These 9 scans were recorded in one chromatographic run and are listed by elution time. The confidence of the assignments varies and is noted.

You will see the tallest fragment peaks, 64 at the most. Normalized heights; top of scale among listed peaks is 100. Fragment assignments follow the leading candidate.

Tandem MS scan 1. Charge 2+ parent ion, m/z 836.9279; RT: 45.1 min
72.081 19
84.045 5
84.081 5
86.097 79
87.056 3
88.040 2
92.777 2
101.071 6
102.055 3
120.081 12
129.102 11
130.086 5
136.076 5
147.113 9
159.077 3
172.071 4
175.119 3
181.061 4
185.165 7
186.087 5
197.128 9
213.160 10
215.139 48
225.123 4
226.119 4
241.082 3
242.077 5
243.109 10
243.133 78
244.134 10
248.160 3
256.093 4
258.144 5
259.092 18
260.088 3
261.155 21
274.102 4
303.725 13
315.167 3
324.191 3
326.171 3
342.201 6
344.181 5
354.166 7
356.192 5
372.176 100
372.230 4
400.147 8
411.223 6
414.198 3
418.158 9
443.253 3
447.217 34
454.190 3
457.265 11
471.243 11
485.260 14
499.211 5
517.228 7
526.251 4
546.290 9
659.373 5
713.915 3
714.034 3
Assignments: 372.176 -> b3, 86.097 -> L/I immonium, 243.133 -> b2, 215.139 -> a2, 447.217 -> y4, 261.155 -> y2, 72.081 -> V immonium, 259.092 -> int. EE, 485.260 -> b4, 471.243 -> int. EEIV, 129.102 -> y1-H2O, 457.265 -> a4, 213.160 -> int. IV, 546.290 -> y5, 147.113 -> y1, 354.166 -> b3-H2O, 185.165 -> int. IV-CO, 342.201 -> int. EIV, 101.071 -> Q immonium, 130.086 -> y1-NH3, 84.045 -> E-H2O immonium, 659.373 -> y6, 186.087 -> int. GQ, 84.081 -> K-NH3 immonium, 344.181 -> a3, 225.123 -> b2-H2O, 324.191 -> int. EIV-H2O, 102.055 -> E immonium, 87.056 -> N immonium, 241.082 -> int. EE-H2O, 414.198 -> int. VGQE, 88.040 -> D immonium
Best hit: IEEIVGQEDLVGENK picked at isotope +1 (99%)
PTMs: none
Monoisotopic mass: 1670.8363 Da
Order taken from the database: I1-E2, V5-D9, G12-E13

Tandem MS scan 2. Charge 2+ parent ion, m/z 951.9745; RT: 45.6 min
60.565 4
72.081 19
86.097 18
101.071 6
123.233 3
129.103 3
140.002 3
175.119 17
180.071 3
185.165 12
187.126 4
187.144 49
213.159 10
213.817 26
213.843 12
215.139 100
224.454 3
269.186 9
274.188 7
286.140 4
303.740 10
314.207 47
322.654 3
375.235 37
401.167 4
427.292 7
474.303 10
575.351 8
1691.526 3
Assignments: 215.139 -> b2, 187.144 -> a2, 314.207 -> b3, 375.235 -> y3, 72.081 -> V immonium, 86.097 -> L/I immonium, 175.119 -> y1, 185.165 -> int. LV-CO, 474.303 -> y4, 213.159 -> int. LV, 575.351 -> y5, 427.292 -> b4, 274.188 -> y2, 101.071 -> Q immonium, 286.140 -> int. LGD, 401.167 -> int. LGDD
Best hit: TLVLGDDEQDNQTVTVR (99%)
PTMs: none
Monoisotopic mass: 1901.9330 Da
Order taken from the database: T1-L2, G5-Q12

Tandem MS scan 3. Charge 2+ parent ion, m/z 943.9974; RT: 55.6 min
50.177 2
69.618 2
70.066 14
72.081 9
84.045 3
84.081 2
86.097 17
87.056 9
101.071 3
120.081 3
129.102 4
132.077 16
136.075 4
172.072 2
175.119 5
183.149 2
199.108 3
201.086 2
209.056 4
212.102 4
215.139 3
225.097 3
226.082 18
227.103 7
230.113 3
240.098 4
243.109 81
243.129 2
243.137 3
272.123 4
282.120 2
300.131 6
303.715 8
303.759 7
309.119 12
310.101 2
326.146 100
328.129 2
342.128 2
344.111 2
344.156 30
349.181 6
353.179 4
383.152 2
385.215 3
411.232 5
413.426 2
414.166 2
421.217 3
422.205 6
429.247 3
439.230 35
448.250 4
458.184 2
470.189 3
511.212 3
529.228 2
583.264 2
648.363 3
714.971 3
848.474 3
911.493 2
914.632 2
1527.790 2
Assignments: 326.146 -> b3-H2O, 243.109 -> b2, 439.230 -> b4-H2O, 344.156 -> b3, 226.082 -> b2-NH3, 86.097 -> L/I immonium, 70.066 -> P immonium, 72.081 -> V immonium, 87.056 -> a1, 227.103 -> int. PE, 349.181 -> y3, 175.119 -> y1, 448.250 -> y4, 212.102 -> int. QT-H2O, 101.071 -> Q immonium, 215.139 -> int. TL, 199.108 -> int. PE-CO, 84.045 -> E-H2O immonium, 225.097 -> b2-H2O, 230.113 -> int. QT, 470.189 -> int. PEN[+0.9840]GA, 848.474 -> y8, 648.363 -> y6, 342.128 -> int. PEN[+0.9840]
Best hit: NQTLPEN[+0.9840]GAIVTSIVSSR (60%) / anything else (40%)

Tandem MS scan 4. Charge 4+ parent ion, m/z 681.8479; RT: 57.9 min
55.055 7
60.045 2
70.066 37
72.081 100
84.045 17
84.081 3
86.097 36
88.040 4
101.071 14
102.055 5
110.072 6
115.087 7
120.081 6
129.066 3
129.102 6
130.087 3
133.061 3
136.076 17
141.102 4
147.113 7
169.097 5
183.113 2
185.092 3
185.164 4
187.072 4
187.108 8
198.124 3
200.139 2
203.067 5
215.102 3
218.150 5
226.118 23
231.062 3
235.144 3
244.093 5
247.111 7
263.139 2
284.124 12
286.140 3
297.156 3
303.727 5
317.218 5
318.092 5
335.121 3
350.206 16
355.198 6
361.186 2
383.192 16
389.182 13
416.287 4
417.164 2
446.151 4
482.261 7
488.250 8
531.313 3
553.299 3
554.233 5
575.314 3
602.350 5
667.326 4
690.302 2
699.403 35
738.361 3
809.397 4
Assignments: 72.081 -> V immonium, 70.066 -> P immonium, 86.097 -> L/I immonium, 699.403 -> y7, 226.118 -> int. PQ, 136.076 -> Y immonium, 84.045 -> Q-NH3 immonium, 383.192 -> int. VPAD, 350.206 -> y7^2+, 101.071 -> Q immonium, 389.182 -> int. PQY, 284.124 -> int. PAD, 187.108 -> a2, 488.250 -> int. PQYV, 482.261 -> int. PADVV, 147.113 -> y1, 110.072 -> H immonium, 129.102 -> y1-H2O, 244.093 -> int. DQ, 317.218 -> y3, 318.092 -> int. SDD, 203.067 -> int. SD, 218.150 -> y2, 602.350 -> y6, 554.233 -> b5, 169.097 -> int. AP, 809.397 -> b8, 667.326 -> b6, 416.287 -> y4, 187.072 -> int. AD, 446.151 -> int. SDDQ, 141.102 -> int. AP-CO, 88.040 -> a1, 215.102 -> b2, 84.081 -> K-NH3 immonium, 235.144 -> int. YV-CO, 297.156 -> int. APQ, 531.313 -> y5, 130.087 -> y1-NH3, 738.361 -> b7, 231.062 -> int. DD, 553.299 -> int. PADVVA, 198.124 -> int. PQ-CO, 286.140 -> b3, 263.139 -> int. YV, 200.139 -> y2-H2O, 60.045 -> S immonium, 417.164 -> int. VSDD
Best hit: DVAMHIAAIAPQYVSDDQVPADVVAK picked at isotope +1 (95%)
PTMs: none
Monoisotopic mass: 2722.3636 Da
Order taken from the database: D1-V2, M4-H5, I9-V19

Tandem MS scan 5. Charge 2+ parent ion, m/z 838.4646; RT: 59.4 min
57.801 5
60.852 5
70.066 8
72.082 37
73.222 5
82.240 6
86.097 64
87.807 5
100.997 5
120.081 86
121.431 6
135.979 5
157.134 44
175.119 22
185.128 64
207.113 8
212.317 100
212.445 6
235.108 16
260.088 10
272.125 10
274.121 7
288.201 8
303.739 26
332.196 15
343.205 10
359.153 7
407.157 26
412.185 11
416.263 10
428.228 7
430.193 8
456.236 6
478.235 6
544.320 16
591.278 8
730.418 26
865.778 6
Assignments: 120.081 -> F immonium, 185.128 -> b2, 86.097 -> L/I immonium, 157.134 -> a2, 72.082 -> V immonium, 730.418 -> y6, 407.157 -> int. FSGD, 175.119 -> y1, 235.108 -> int. FS, 544.320 -> y4, 332.196 -> b3, 260.088 -> int. SGD, 272.125 -> int. GDV, 416.263 -> y3, 207.113 -> int. FS-CO, 288.201 -> y2, 591.278 -> b6, 359.153 -> int. SGDV
Best hit: ALFSGDVAALSVQQIR picked at isotope +1 (99%)
PTMs: none
Monoisotopic mass: 1673.9101 Da
Order taken from the database: A1-L2, S4-D6, V7-L10, S11-V12

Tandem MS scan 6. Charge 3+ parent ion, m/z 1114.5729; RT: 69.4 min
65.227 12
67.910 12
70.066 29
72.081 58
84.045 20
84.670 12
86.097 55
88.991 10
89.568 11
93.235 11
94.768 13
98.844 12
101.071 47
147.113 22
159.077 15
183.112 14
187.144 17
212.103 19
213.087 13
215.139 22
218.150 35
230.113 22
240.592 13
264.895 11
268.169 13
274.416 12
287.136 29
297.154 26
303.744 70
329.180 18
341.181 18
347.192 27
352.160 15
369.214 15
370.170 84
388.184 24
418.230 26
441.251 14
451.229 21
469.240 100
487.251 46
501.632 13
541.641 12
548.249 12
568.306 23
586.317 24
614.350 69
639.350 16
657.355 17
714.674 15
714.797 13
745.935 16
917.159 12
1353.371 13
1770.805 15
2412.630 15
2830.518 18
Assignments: 469.240 -> b5-H2O, 370.170 -> b4-H2O, 614.350 -> y6, 72.081 -> V immonium, 86.097 -> L/I immonium, 101.071 -> Q immonium, 487.251 -> b5, 218.150 -> y2, 287.136 -> b3, 70.066 -> P immonium, 347.192 -> y3, 297.154 -> int. QPA, 418.230 -> y4, 586.317 -> b6, 388.184 -> b4, 568.306 -> b6-H2O, 230.113 -> int. QT, 215.139 -> int. LT, 147.113 -> y1, 84.045 -> E-H2O immonium, 212.103 -> int. QT-H2O, 329.180 -> y3-H2O, 657.355 -> b7, 187.144 -> int. LT-CO, 639.350 -> b7-H2O, 369.214 -> int. TPVA, 159.077 -> b2
Best hit: SAQTVVAAETMVQDDVTALTLGQPAQTPVAEAK picked at isotope +1 (90%)
PTMs: none
Monoisotopic mass: 3339.6868 Da
Order taken from the database: S1-A2, A8-T27, P28-V29

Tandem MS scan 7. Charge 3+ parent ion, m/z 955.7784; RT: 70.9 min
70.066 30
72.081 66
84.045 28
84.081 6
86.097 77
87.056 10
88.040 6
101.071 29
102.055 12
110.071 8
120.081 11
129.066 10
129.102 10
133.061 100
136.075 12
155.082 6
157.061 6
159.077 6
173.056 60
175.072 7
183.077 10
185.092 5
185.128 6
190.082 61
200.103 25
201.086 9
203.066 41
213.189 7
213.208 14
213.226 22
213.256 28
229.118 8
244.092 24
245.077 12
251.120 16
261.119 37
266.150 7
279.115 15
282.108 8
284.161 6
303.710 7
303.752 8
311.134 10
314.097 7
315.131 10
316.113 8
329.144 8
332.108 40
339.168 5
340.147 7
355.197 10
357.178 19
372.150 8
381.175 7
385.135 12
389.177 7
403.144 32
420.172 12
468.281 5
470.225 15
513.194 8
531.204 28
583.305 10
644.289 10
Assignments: 133.061 -> y1, 86.097 -> L/I immonium, 72.081 -> V immonium, 190.082 -> y2, 173.056 -> y2-NH3, 203.066 -> b2, 332.108 -> b3, 261.119 -> y3, 403.144 -> b4, 70.066 -> P immonium, 101.071 -> Q immonium, 531.204 -> b5, 84.045 -> E-H2O immonium, 200.103 -> int. AQ, 244.092 -> y3-NH3, 357.178 -> int. QID, 245.077 -> int. DE, 385.135 -> b4-H2O, 102.055 -> E immonium, 87.056 -> N immonium, 355.197 -> int. PSVA, 311.134 -> int. EAQ-H2O, 183.077 -> int. EA-H2O, 583.305 -> int. PSVAID, 129.066 -> int. AG, 315.131 -> int. DQA, 644.289 -> b6, 201.086 -> int. EA, 316.113 -> int. DEA, 229.118 -> int. ID, 372.150 -> y4-NH3, 513.194 -> b5-H2O, 110.071 -> H immonium, 329.144 -> int. EAQ, 266.150 -> int. PSV-H2O, 314.097 -> b3-H2O, 389.177 -> y4, 175.072 -> a2, 185.128 -> int. AI, 88.040 -> D immonium, 284.161 -> int. PSV, 468.281 -> int. PSVAI, 185.092 -> int. PS
Best hit: SDEAQIDPSVAIDEVVDAAHGQLDQAGN picked at isotope +1 (90%)
PTMs: none
Monoisotopic mass: 2863.3108 Da
Order taken from the database: S1-D2, D7-D24

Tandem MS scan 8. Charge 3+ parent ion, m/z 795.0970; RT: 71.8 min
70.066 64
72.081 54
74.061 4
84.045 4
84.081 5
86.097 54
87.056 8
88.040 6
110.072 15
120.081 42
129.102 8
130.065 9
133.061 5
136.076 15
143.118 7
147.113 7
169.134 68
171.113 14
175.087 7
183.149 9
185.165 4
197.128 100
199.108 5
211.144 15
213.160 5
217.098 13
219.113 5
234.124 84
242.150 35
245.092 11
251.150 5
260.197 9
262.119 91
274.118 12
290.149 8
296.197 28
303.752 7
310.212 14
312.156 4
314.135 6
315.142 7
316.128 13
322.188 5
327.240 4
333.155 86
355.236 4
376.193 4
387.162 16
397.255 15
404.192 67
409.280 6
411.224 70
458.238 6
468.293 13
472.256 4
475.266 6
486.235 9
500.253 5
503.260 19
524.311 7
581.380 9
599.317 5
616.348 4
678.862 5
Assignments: 197.128 -> int. PV, 262.119 -> b2, 333.155 -> b3, 234.124 -> a2, 411.224 -> int. PVVD, 169.134 -> int. PV-CO, 404.192 -> b4, 70.066 -> P immonium, 86.097 -> L/I immonium, 72.081 -> V immonium, 120.081 -> F immonium, 242.150 -> int. AAV, 296.197 -> int. PVV, 503.260 -> b5, 387.162 -> b4-NH3, 110.072 -> H immonium, 397.255 -> y3, 211.144 -> int. LP, 136.076 -> Y immonium, 310.212 -> int. VLP, 171.113 -> int. AV, 316.128 -> b3-NH3, 468.293 -> y4, 245.092 -> b2-NH3, 581.380 -> y5, 486.235 -> b5-NH3, 260.197 -> y2, 183.149 -> int. LP-CO, 87.056 -> a1, 129.102 -> y1-H2O, 290.149 -> int. FAA, 315.142 -> b3-H2O, 147.113 -> y1, 143.118 -> int. AV-CO, 314.135 -> int. DPT, 475.266 -> a5, 409.280 -> int. VLPV, 88.040 -> D immonium, 678.862 -> y12^2+, 213.160 -> int. VL, 219.113 -> int. FA, 322.188 -> int. IAH, 84.081 -> K-NH3 immonium, 599.317 -> b6-NH3, 199.108 -> int. PT, 251.150 -> int. HL, 616.348 -> b6, 355.236 -> int. AAVL, 312.156 -> int. VDP, 84.045 -> E-H2O immonium, 185.165 -> int. VL-CO, 74.061 -> y1^2+
Best hit: NFAAVLPVVDPTDYEAVIAHLK picked at isotope +1 (99%)
PTMs: none
Monoisotopic mass: 2381.2631 Da
Order taken from the database: N1-F2, P7-D10, P11-V17

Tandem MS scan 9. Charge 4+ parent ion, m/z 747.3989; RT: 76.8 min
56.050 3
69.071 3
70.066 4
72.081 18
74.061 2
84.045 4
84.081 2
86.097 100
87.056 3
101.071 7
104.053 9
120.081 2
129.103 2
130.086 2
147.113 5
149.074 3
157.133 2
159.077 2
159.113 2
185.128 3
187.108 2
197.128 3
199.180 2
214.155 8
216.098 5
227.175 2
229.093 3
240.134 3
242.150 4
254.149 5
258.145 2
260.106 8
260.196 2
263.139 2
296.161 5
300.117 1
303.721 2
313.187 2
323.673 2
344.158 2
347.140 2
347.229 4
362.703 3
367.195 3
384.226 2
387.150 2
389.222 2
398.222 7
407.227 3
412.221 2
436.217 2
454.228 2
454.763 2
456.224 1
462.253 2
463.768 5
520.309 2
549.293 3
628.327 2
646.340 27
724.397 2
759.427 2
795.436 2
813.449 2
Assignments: 86.097 -> L/I immonium, 646.340 -> y6, 72.081 -> V immonium, 104.053 -> M immonium, 260.106 -> int. MQ, 214.155 -> a2, 101.071 -> a1, 216.098 -> int. QS, 296.161 -> b3-NH3, 147.113 -> y1, 84.045 -> Q-NH3 immonium, 242.150 -> b2, 347.229 -> y3, 70.066 -> P immonium, 240.134 -> int. SLG-H2O, 549.293 -> y5, 229.093 -> int. NN, 185.128 -> int. IA, 367.195 -> b4-NH3, 87.056 -> N immonium, 795.436 -> b9-H2O, 260.196 -> y2, 159.077 -> int. AS, 157.133 -> int. IA-CO, 74.061 -> y1^2+, 384.226 -> b4, 187.108 -> int. SV, 159.113 -> int. SV-CO, 454.228 -> b5-NH3, 129.103 -> y1-H2O, 258.145 -> int. SLG, 313.187 -> b3, 759.427 -> y7, 130.086 -> y1-NH3, 84.081 -> K-NH3 immonium, 323.673 -> y6^2+, 724.397 -> b8-H2O, 344.158 -> int. QSQ, 412.221 -> int. NLPS, 628.327 -> y6-H2O, 813.449 -> b9, 387.150 -> int. PSDS, 462.253 -> y4, 199.180 -> int. IL-CO, 227.175 -> int. IL, 347.140 -> int. MQS, 456.224 -> int. INNN, 300.117 -> int. PSD
Best hit: QIAASLGTAILASVMQSQINNNLPSDSLK picked at isotope +2 (75%) / anything else (25%)

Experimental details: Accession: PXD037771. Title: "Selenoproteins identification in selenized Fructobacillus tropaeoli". Taxonomy: Fructobacillus tropaeoli. The sample: strain: CRL 2034; material: cell-free extract; medium: MRSf; time: 24 h growth; extract: size-exclusion chromatography selenium peak fraction, trypsin digest. Protein cleavage by trypsin. Peptides were fragmented with HCD and the spectra were recorded on Q Exactive HF.